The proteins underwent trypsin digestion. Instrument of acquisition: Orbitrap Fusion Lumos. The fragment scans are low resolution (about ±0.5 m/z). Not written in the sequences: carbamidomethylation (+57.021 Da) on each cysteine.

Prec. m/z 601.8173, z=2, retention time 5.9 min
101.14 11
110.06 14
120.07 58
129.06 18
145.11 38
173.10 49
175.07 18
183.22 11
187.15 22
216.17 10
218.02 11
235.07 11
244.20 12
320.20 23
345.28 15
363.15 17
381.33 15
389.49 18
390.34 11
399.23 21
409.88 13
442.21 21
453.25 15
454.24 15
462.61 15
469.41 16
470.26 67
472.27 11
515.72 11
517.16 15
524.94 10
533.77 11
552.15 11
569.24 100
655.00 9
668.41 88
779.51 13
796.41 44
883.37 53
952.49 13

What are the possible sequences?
{"TAFSQVVASHR": "high"}

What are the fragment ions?
y5 569.24; y6 668.41; y4 470.26; imm F 120.07; y8 883.37; b2 173.10; y7 796.41; a2 145.11; b3 320.20; y8++ 442.21; y3 399.23; y1 175.07; b5-H2O 517.16; y4-NH3 453.25; imm H 110.06; y9++ 515.72